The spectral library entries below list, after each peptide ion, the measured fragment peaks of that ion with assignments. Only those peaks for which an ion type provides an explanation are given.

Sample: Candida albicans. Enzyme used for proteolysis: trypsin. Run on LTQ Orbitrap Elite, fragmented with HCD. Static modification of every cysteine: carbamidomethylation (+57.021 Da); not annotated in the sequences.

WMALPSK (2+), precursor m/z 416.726
productMz=104.054; rel=9; ann=Imm-M
productMz=129.103; rel=100; ann=y1-H2O
productMz=130.087; rel=35; ann=y1-NH3
productMz=147.113; rel=59; ann=y1
productMz=159.092; rel=71; ann=Imm-W
productMz=234.146; rel=19; ann=y2
productMz=290.133; rel=8; ann=a2
productMz=313.189; rel=11; ann=y3-H2O
productMz=331.199; rel=83; ann=y3
productMz=444.287; rel=8; ann=y4
productMz=515.323; rel=10; ann=y5
productMz=646.372; rel=19; ann=y6
How sure: very high

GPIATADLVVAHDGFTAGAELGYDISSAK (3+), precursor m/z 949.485
productMz=102.056; rel=9; ann=Imm-E
productMz=110.072; rel=11; ann=Imm-H
productMz=120.082; rel=14; ann=Imm-F
productMz=127.088; rel=50; ann=a2
productMz=129.103; rel=22; ann=y1-H2O
productMz=130.087; rel=8; ann=y1-NH3
productMz=136.077; rel=73; ann=Imm-Y
productMz=147.114; rel=17; ann=y1
productMz=155.082; rel=100; ann=b2
productMz=201.124; rel=7; ann=y2-NH3
productMz=218.152; rel=9; ann=y2
productMz=240.172; rel=21; ann=a3
productMz=250.156; rel=9; ann=b3-H2O
productMz=268.167; rel=33; ann=b3
productMz=270.182; rel=9; ann=internal-VVA
productMz=282.182; rel=7; ann=internal-PIA
productMz=288.121; rel=7; ann=internal-TAD
productMz=305.185; rel=10; ann=y3
productMz=311.209; rel=14; ann=a4
productMz=328.190; rel=9; ann=internal-DLV
productMz=339.204; rel=17; ann=b4
productMz=374.209; rel=19; ann=y4-H2O
productMz=392.217; rel=21; ann=y4
productMz=505.301; rel=16; ann=y5
productMz=620.333; rel=12; ann=y6
productMz=783.390; rel=8; ann=y7
productMz=840.416; rel=22; ann=y8
productMz=953.505; rel=13; ann=y9
productMz=1082.535; rel=7; ann=y10
productMz=1168.581; rel=10; ann=y23^2
productMz=1210.603; rel=13; ann=y12
productMz=1254.630; rel=12; ann=y25^2
productMz=1281.644; rel=15; ann=y13
productMz=1290.130; rel=7; ann=y26^2
productMz=1290.642; rel=19; ann=y26^2 M+1
productMz=1382.676; rel=7; ann=y14
productMz=1586.776; rel=7; ann=y16
How sure: very high

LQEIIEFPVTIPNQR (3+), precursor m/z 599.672
productMz=101.072; rel=18; ann=Imm-Q
productMz=102.056; rel=19; ann=Imm-E
productMz=120.082; rel=100; ann=Imm-F
productMz=175.120; rel=19; ann=y1
productMz=225.124; rel=6; ann=b2-NH3
productMz=242.151; rel=17; ann=b2
productMz=257.642; rel=5; ann=y4^2
productMz=280.167; rel=9; ann=internal-PVT-H2O
productMz=298.178; rel=7; ann=internal-PVT
productMz=371.194; rel=12; ann=b3
productMz=390.205; rel=4; ann=internal-IEF
productMz=417.223; rel=5; ann=y3
productMz=484.281; rel=8; ann=b4
productMz=497.250; rel=7; ann=y4-NH3
productMz=514.276; rel=46; ann=y4
productMz=627.363; rel=6; ann=y5
productMz=726.410; rel=6; ann=b6
productMz=728.409; rel=39; ann=y6
productMz=827.474; rel=12; ann=y7
productMz=873.475; rel=5; ann=b7
productMz=924.533; rel=11; ann=y8
How sure: very high

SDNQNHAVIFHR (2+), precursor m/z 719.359
productMz=101.072; rel=13; ann=Imm-Q
productMz=110.072; rel=52; ann=Imm-H
productMz=112.088; rel=7; ann=Imm-R-NH3
productMz=175.073; rel=9; ann=a2
productMz=175.120; rel=100; ann=y1
productMz=203.067; rel=17; ann=b2
productMz=209.104; rel=7; ann=internal-HA
productMz=243.110; rel=16; ann=internal-NQ
productMz=252.110; rel=8; ann=internal-NH
productMz=285.136; rel=7; ann=internal-FH
productMz=295.152; rel=13; ann=y2-NH3
productMz=312.180; rel=29; ann=y2
productMz=317.110; rel=16; ann=b3
productMz=442.224; rel=8; ann=y3-NH3
productMz=445.173; rel=10; ann=b4
productMz=459.248; rel=61; ann=y3
productMz=497.280; rel=8; ann=y8^2
productMz=542.187; rel=7; ann=b5-NH3
productMz=552.791; rel=8; ann=y9-NH3^2
productMz=559.214; rel=6; ann=b5
productMz=572.333; rel=55; ann=y4
productMz=618.327; rel=27; ann=y10^2
productMz=668.281; rel=19; ann=a6
productMz=671.403; rel=57; ann=y5
productMz=675.841; rel=6; ann=y11^2
productMz=679.248; rel=16; ann=b6-NH3
productMz=696.270; rel=18; ann=b6
productMz=710.844; rel=40; ann=precursor-NH3^2
productMz=739.317; rel=8; ann=a7
productMz=742.440; rel=87; ann=y6
productMz=750.287; rel=10; ann=b7-NH3
productMz=767.310; rel=26; ann=b7
productMz=849.358; rel=10; ann=b8-NH3
productMz=866.380; rel=22; ann=b8
productMz=879.500; rel=55; ann=y7
productMz=962.432; rel=6; ann=b9-NH3
productMz=979.468; rel=9; ann=b9
productMz=993.540; rel=36; ann=y8
How sure: very high

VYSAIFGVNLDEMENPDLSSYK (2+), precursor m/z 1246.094
productMz=120.082; rel=49; ann=Imm-F
productMz=129.103; rel=52; ann=y1-H2O
productMz=136.077; rel=83; ann=Imm-Y
productMz=147.114; rel=35; ann=y1
productMz=235.146; rel=37; ann=a2
productMz=263.140; rel=55; ann=b2
productMz=272.162; rel=19; ann=internal-SAI
productMz=304.130; rel=29; ann=internal-YSA-H2O
productMz=310.179; rel=19; ann=y2
productMz=322.139; rel=21; ann=internal-YSA
productMz=332.163; rel=64; ann=b3-H2O
productMz=350.175; rel=21; ann=b3
productMz=397.208; rel=28; ann=y3
productMz=403.198; rel=68; ann=b4-H2O
productMz=421.211; rel=47; ann=b4
productMz=435.227; rel=14; ann=internal-YSAI
productMz=484.243; rel=33; ann=y4
productMz=597.331; rel=33; ann=y5
productMz=809.406; rel=100; ann=y7
productMz=923.452; rel=38; ann=y8
productMz=924.454; rel=41; ann=y8 M+1
productMz=1052.502; rel=28; ann=y9
productMz=1427.596; rel=23; ann=y12
productMz=1540.665; rel=17; ann=y13
productMz=1654.714; rel=45; ann=y14
productMz=1957.859; rel=24; ann=y17
How sure: very high

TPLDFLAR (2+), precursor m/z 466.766
productMz=112.088; rel=3; ann=Imm-R-NH3
productMz=120.082; rel=14; ann=Imm-F
productMz=157.109; rel=1; ann=y1-H2O
productMz=157.135; rel=2; ann=internal-LA-CO
productMz=158.093; rel=6; ann=y1-NH3
productMz=171.114; rel=40; ann=a2
productMz=175.120; rel=27; ann=y1
productMz=181.097; rel=3; ann=b2-H2O
productMz=183.150; rel=53; ann=internal-PL-CO
productMz=185.129; rel=1; ann=internal-LA
productMz=199.109; rel=22; ann=b2
productMz=211.145; rel=15; ann=internal-PL
productMz=229.130; rel=7; ann=y2-NH3
productMz=233.166; rel=3; ann=internal-FL-CO
productMz=235.109; rel=3; ann=internal-DF-CO
productMz=246.157; rel=8; ann=y2
productMz=261.161; rel=2; ann=internal-FL
productMz=263.104; rel=6; ann=internal-DF
productMz=294.183; rel=4; ann=b3-H2O
productMz=312.193; rel=4; ann=b3
productMz=326.173; rel=14; ann=internal-PLD
productMz=342.216; rel=5; ann=y3-NH3
productMz=359.242; rel=12; ann=y3
productMz=376.189; rel=9; ann=internal-LDF
productMz=416.242; rel=33; ann=y7^2
productMz=427.223; rel=2; ann=b4
productMz=447.228; rel=2; ann=internal-DFLA
productMz=457.760; rel=2; ann=precursor-H2O^2
productMz=473.241; rel=2; ann=internal-PLDF
productMz=506.312; rel=60; ann=y4
productMz=604.317; rel=3; ann=y5-NH3
productMz=621.339; rel=100; ann=y5
productMz=716.413; rel=2; ann=y6-H2O
productMz=717.398; rel=2; ann=y6-NH3
productMz=734.423; rel=85; ann=y6
productMz=831.475; rel=17; ann=y7
How sure: very high